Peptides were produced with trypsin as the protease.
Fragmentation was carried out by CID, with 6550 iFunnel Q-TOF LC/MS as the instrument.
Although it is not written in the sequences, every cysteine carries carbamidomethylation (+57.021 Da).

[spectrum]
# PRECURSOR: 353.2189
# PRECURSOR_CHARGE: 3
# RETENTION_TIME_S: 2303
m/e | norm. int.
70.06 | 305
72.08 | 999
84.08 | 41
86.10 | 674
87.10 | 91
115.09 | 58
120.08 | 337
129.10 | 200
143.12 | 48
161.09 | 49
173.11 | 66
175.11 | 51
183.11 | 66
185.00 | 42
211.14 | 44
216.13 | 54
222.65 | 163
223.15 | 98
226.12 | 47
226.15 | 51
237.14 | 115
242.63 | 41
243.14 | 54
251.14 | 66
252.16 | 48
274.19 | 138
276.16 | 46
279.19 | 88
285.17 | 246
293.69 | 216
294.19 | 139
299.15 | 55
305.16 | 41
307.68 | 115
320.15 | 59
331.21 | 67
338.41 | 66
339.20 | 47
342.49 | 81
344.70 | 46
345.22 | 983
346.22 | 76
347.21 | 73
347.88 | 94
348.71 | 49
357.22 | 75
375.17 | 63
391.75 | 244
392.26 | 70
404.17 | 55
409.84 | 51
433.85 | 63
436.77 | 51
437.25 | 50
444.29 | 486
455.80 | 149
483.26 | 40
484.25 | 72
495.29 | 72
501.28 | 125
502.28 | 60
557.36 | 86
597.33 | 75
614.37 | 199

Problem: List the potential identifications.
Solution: FKPQIVAVR 0.90

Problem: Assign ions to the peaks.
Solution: {"imm. P": 70.06, "imm. V": 72.08, "imm. K-17": 84.08, "imm. L/I": 86.10, "imm. F": 120.08, "y1": 175.11, "y4^2": 222.65, "internal-PQ": 226.12, "internal-KP": 226.15, "b4-17^2": 242.63, "b4^2": 251.14, "y2": 274.19, "y5^2": 279.19, "b5^2": 307.68, "internal-PQI": 339.20, "y3": 345.22, "parent-18^3": 347.21, "b6-17^2": 348.71, "b6^2": 357.22, "y7^2": 391.75, "y4": 444.29, "y8^2": 455.80, "b4-18": 483.26, "b4-17": 484.25, "b4": 501.28, "y5": 557.36, "b5-17": 597.33, "b5": 614.37}

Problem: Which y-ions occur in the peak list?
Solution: y1, y2, y3, y4, y5, y7 and y8.

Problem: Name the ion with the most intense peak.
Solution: m/z 72.08 is identified as imm. V, representing the immonium ion of valine.

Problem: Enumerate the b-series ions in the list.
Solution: b4, b5 and b6.

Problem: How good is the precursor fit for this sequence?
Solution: Taking 353.2221 as the calculated m/z, the error equals -9.0 ppm.